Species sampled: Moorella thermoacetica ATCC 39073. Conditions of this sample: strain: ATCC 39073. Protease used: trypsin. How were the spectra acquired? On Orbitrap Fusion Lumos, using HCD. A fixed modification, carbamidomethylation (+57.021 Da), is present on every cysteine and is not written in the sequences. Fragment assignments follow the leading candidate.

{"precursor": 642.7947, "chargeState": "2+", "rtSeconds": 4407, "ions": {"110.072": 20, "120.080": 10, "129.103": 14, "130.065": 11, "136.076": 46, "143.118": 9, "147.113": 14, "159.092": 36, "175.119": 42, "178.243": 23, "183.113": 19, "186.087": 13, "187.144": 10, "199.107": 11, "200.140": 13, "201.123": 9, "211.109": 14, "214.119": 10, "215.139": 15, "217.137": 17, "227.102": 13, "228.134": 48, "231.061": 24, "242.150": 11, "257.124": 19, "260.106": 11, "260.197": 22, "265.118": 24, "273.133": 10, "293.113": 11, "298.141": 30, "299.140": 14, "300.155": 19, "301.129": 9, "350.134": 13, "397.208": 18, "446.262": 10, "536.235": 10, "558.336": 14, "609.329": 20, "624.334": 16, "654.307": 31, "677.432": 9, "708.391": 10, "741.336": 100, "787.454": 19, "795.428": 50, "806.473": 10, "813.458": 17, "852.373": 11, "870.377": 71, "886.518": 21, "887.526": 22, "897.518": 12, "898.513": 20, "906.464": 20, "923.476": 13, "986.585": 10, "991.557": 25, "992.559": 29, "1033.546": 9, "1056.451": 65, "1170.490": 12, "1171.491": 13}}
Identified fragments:
147.113  y1
260.197  y2
446.262  y4
609.329  y5
708.391  y6
795.428  y7
923.476  y8
231.061  b2
129.103  y1-H2O
906.464  y8-NH3
136.076  Imm-Y
Suggested sequence: DDMQSVYADIK, 99%
Chemical formula: C54H85N13O21S; Matched intensity: 18%; Cleavages seen: 8 of 10; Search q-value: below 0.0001; Measured neutral mass: 1283.575 Da; Residues whose order the peaks leave open: A8-D9